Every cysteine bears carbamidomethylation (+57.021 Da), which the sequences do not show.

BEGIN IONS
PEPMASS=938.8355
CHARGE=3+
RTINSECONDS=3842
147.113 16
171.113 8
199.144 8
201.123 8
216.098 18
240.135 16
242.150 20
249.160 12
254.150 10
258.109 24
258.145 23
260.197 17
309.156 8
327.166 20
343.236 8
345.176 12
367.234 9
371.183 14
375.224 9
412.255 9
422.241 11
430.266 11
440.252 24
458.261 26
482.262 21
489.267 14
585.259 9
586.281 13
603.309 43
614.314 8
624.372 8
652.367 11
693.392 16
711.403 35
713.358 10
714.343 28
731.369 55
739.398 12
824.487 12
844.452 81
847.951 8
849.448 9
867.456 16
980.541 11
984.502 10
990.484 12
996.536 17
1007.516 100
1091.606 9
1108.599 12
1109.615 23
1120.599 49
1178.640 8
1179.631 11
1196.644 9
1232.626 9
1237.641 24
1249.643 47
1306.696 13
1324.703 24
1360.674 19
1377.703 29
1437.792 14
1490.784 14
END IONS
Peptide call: LGSLSPGVLDGLSQLQELYLQNNDLK
Assignment confidence: highly likely, 95%
Molecular formula: C124H204N32O42
Monoisotopic mass: 2813.4811 Da
Precursor error: +1.3 ppm
Explained intensity: 81%
Backbone bonds with an ion: 20 of 25
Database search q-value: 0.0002
Protein: Platelet glycoprotein Ib alpha chain (Gp1ba, O35930)
Observed mass: 2813.485 Da
Order not fixed by the main ion series: L1-G2, L4-S5, P6-V8, D10-G11
Identified fragments:
1007.52 → y8
844.45 → y7
731.37 → y6
1120.60 → y9
1249.64 → y10
603.31 → y5
711.40 → b8
1377.70 → y11
714.34 → y6-NH3
458.26 → b5
440.25 → b5-H2O
1324.70 → b14
258.11 → internal-QE
1109.62 → b12
258.15 → b3
482.26 → internal-PGVLD
242.15 → internal-QL
1360.67 → y11-NH3
216.10 → internal-SQ
996.54 → b11
260.20 → y2
693.39 → b8-H2O
147.11 → y1
240.14 → b3-H2O
489.27 → y4
1490.78 → y12
1437.79 → b15
1306.70 → b14-H2O
586.28 → y5-NH3
824.49 → b9
345.18 → internal-GSLS
990.48 → y8-NH3
430.27 → a5
713.36 → y6-H2O
254.15 → internal-PGV
1091.61 → b12-H2O
367.23 → internal-PGVL
375.22 → y3
1232.63 → y10-NH3
1196.64 → b13
1178.64 → b13-H2O
201.12 → internal-SL
171.11 → b2

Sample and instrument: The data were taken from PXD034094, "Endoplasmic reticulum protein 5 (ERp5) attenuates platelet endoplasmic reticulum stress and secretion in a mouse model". This sample is of Mus musculus origin. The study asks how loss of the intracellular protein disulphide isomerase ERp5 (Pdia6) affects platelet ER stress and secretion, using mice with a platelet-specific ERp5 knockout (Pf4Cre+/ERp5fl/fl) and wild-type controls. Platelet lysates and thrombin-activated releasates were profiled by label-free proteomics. Sample details: genotype: wild type; material: platelet releasate; treatment: thrombin 0.5 U/ml; time: 5 min; sex: male. Digest: trypsin. These are HCD spectra acquired on Q Exactive HF.